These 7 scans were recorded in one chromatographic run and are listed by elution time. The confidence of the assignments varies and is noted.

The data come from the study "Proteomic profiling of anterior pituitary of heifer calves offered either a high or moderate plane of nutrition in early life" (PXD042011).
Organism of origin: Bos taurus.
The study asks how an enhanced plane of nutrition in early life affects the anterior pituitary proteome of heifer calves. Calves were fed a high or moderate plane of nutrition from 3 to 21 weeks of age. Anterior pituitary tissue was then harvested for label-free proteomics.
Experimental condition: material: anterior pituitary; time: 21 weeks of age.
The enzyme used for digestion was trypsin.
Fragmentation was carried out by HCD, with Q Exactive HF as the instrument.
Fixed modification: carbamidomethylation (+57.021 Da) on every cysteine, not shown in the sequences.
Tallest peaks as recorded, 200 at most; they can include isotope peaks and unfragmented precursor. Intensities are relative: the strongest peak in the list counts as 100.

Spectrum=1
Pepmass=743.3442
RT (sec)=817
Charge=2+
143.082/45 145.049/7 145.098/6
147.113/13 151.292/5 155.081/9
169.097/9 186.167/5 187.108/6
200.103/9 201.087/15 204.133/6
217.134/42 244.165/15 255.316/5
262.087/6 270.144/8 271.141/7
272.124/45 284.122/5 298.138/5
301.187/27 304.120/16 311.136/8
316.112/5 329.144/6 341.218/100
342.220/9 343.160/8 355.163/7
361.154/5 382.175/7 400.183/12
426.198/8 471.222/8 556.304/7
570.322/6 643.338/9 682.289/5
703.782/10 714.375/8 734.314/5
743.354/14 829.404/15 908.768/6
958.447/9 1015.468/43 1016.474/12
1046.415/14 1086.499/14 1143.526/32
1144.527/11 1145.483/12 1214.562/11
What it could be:
  AAEAGAGEDASSQPPK: confident, 99%
Calculated mass: 1484.6743 Da
Precursor mass error: -0.3 ppm
Share of listed intensity explained: 63%
From protein: Synaptic vesicle membrane protein VAT-1 homolog (VAT1, F1MUP9)
Species: Bos taurus
Termini: one end was not made by the enzyme
Residues the ladder does not order: S12-Q13
Peak annotations: 143.082 [b2]; 147.113 [y1]; 200.103 [int(AGA)]; 201.087 [int(AE)]; 244.165 [y2]; 272.124 [b3]; 316.112 [int(EDA)]; 329.144 [int(AEAG)]; 341.218 [y3]; 342.220 [y3 iso1]; 343.160 [b4]; 382.175 [b5-18]; 400.183 [b5]; 471.222 [b6]; 556.304 [y5]; 643.338 [y6]; 714.375 [y7]; 829.404 [y8]; 958.447 [y9]; 1015.468 [y10]; 1016.474 [y10 iso1]; 1086.499 [y11]; 1143.526 [y12]; 1144.527 [y12 iso1]; 1214.562 [y13]

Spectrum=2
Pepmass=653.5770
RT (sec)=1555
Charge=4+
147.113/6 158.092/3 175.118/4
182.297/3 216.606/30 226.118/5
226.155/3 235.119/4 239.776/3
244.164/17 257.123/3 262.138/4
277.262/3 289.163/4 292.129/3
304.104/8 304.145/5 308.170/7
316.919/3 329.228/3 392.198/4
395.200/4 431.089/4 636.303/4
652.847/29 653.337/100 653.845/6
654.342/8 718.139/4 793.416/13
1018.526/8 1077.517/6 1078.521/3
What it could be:
  LGHSPPHAQFTYQQPQPHSVEPK picked at isotope +1: probable, 90%
Calculated mass: 2609.2775 Da
Share of listed intensity explained: 18%
From protein: Plexin-B2 (PLXNB2, G3X755)
Species: Bos taurus
Residues the ladder does not order: L1-H3, P5-Q14, P15-Q16, P17-E21
Peak annotations: 147.113 [y1]; 226.155 [y2-18]; 244.164 [y2]; 308.170 [b3]; 395.200 [b4]; 793.416 [y7]; 1018.526 [y9]

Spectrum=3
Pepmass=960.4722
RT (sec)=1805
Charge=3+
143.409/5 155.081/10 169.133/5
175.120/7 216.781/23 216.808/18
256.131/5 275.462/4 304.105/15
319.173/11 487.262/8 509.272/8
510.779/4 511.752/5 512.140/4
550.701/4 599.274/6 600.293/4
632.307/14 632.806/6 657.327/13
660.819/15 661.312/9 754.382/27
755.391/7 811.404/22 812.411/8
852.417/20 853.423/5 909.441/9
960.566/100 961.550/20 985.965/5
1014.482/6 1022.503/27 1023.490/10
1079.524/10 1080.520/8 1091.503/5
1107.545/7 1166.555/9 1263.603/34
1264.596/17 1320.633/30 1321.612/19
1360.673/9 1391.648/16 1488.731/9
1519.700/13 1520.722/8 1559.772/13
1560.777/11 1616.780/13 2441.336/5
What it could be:
  GP(ox)KGENGPVGPTGPVGAAGPSGPNGPP(ox)GPAGSR: possible, 45%
  GPKGENGP(ox)VGPTGPVGAAGPSGPNGPP(ox)GPAGSR: unlikely, 15%
  none of these: possible, 40%
Localization is not certain.
Peak annotations for the first candidate: 155.081 [int(GP)]; 175.120 [y1]; 256.131 [int(GPT)]; 319.173 [y3]; 487.262 [y5]; 509.272 [int(PVGPTG)]; 511.752 [y11^2]; 599.274 [b6]; 632.307 [y14^2]; 632.806 [y14^2 iso1]; 657.327 [y7]; 660.819 [y15^2]; 754.382 [y8]; 755.391 [y8 iso1]; 811.404 [y9]; 812.411 [y9 iso1]; 852.417 [b9]; 853.423 [b9 iso1]; 909.441 [b10]; 985.965 [y23^2]; 1014.482 [y24^2]; 1022.503 [y11]; 1079.524 [y12]; 1080.520 [y12 iso1]; 1107.545 [b12]; 1166.555 [y13]; 1263.603 [y14]; 1264.596 [y14 iso1]; 1320.633 [y15]; 1360.673 [b15]; 1391.648 [y16]; 1488.731 [b17]; 1519.700 [y18]; 1559.772 [b18]; 1560.777 [b18 iso1]; 1616.780 [b19]

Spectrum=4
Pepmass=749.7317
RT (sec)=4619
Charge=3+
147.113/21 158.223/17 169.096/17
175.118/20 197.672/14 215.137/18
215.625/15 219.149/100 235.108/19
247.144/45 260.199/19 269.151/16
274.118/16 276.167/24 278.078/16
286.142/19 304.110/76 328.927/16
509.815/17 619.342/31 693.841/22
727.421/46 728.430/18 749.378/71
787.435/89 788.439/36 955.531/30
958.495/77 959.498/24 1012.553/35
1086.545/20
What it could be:
  RPVGGFLLDGFQGNPATLETR picked at isotope +2: probable, 90%
Calculated mass: 2244.1651 Da
Share of listed intensity explained: 49%
From protein: Queuine tRNA-ribosyltransferase accessory subunit 2 (QTRT2, A0AAA9SYU6)
Species: Bos taurus
Residues the ladder does not order: R1-L7, L8-D9, G13-N14, P15-A16, T17-E19
Peak annotations: 169.096 [int(PA)]; 175.118 [y1]; 215.137 [int(TL)]; 276.167 [y2]; 619.342 [y5]; 727.421 [b7]; 728.430 [b7 iso1]; 787.435 [y7]; 788.439 [y7 iso1]; 955.531 [b9]; 958.495 [y9]; 959.498 [y9 iso1]; 1012.553 [b10]; 1086.545 [y10]

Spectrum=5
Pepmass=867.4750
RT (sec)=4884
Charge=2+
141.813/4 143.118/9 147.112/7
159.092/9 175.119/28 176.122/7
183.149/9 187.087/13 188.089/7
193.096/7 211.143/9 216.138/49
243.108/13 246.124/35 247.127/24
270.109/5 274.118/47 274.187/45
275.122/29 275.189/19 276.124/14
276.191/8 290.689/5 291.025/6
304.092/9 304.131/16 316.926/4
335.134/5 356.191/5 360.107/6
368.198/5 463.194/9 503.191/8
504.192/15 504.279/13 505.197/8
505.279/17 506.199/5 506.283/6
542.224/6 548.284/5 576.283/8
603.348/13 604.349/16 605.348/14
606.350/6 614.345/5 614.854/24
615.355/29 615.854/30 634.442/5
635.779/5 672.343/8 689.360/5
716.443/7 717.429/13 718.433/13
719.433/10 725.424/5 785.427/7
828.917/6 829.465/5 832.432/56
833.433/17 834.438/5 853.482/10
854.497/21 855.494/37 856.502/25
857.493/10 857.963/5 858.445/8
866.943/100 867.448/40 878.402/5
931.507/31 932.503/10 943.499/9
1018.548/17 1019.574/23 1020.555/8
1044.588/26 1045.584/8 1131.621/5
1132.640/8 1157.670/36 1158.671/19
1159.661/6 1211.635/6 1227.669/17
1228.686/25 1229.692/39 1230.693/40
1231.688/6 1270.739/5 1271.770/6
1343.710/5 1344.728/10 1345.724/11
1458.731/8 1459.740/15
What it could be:
  GYNQILIVPMGATSIR picked at isotope +1: confident, 99%
Calculated mass: 1731.9342 Da
Share of listed intensity explained: 23%
From protein: Papilin (PAPLN, A0AAA9RVQ1)
Species: Bos taurus
Residues the ladder does not order: G1-N3, P9-M10, G11-I15
Peak annotations: 175.119 [y1]; 176.122 [y1 iso1]; 193.096 [a2]; 335.134 [b3]; 356.191 [int(NQI)]; 463.194 [b4]; 548.284 [a5]; 576.283 [b5]; 604.349 [y6]; 605.348 [y6 iso1]; 606.350 [y6 iso2]; 672.343 [b6-17]; 689.360 [b6]; 785.427 [b7-17]; 829.465 [y15-18^2]; 832.432 [y8]; 833.433 [y8 iso1]; 834.438 [y8 iso2]; 857.963 [precursor-18^2]; 931.507 [y9]; 932.503 [y9 iso1]; 1044.588 [y10]; 1045.584 [y10 iso1]; 1157.670 [y11]; 1158.671 [y11 iso1]; 1270.739 [y12]

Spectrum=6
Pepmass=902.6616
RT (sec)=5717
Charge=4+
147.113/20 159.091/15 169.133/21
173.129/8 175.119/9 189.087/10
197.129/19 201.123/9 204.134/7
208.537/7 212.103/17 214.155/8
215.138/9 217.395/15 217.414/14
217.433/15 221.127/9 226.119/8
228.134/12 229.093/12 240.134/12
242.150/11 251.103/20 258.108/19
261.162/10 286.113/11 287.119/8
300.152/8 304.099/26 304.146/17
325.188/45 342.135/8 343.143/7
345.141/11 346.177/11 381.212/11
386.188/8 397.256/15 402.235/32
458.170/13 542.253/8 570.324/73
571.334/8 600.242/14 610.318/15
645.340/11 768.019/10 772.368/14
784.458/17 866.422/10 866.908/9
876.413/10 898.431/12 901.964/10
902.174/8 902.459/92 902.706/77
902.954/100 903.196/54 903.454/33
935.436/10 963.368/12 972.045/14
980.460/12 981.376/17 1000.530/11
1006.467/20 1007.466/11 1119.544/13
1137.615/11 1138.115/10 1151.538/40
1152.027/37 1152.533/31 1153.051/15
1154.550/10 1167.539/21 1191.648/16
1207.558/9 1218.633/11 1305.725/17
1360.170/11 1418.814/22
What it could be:
  SSTSSWSEEPVQPNMDISTGHMVLAYMEDHLK picked at isotope +1: probable, 90%
Calculated mass: 3605.6113 Da
Share of listed intensity explained: 21%
From protein: Protein tyrosine phosphatase receptor type N2 (PTPRN2, F1MDF8)
Species: Bos taurus
Residues the ladder does not order: S1-E9, P10-Q12, P13-M15, D16-I17, S18-M22, M27-D29, H30-L31
Peak annotations: 147.113 [y1]; 159.091 [imm. W]; 258.108 [b3-18]; 325.188 [int(PVQ)]; 343.143 [int(PNM)]; 345.141 [b4-18]; 397.256 [y3]; 458.170 [int(PNMD)]; 768.019 [y20^3]; 772.368 [y6]; 866.422 [y15^2]; 935.436 [y7]; 963.368 [b9-18]; 980.460 [y17^2]; 981.376 [b9]; 1006.467 [y8]; 1007.466 [y8 iso1]; 1119.544 [y9]; 1151.538 [y20^2]; 1218.633 [y10]

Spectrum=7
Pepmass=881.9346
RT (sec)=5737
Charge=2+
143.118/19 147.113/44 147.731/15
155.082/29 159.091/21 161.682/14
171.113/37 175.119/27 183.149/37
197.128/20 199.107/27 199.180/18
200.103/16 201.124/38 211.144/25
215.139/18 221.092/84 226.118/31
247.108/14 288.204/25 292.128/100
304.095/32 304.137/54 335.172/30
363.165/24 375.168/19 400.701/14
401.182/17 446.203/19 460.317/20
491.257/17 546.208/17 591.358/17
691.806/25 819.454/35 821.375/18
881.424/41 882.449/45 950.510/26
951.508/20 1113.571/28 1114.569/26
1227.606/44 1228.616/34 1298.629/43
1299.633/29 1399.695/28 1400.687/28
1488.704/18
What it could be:
  YGAATANYMEVMSLLK picked at isotope +1: confident, 99%
Calculated mass: 1760.8477 Da
Share of listed intensity explained: 54%
From protein: Glycerol-3-phosphate dehydrogenase, mitochondrial (GPD2, A6QLU1)
Species: Bos taurus
Residues the ladder does not order: Y1-G2, E10-V11, S13-L15
Peak annotations: 147.113 [y1]; 200.103 [int(GAA)]; 201.124 [int(SL)]; 221.092 [b2]; 292.128 [b3]; 335.172 [a4]; 363.165 [b4]; 446.203 [b5-18]; 460.317 [y4]; 591.358 [y5]; 819.454 [y7]; 881.424 [precursor^2]; 950.510 [y8]; 951.508 [y8 iso1]; 1113.571 [y9]; 1114.569 [y9 iso1]; 1227.606 [y10]; 1228.616 [y10 iso1]; 1298.629 [y11]; 1299.633 [y11 iso1]; 1399.695 [y12]; 1400.687 [y12 iso1]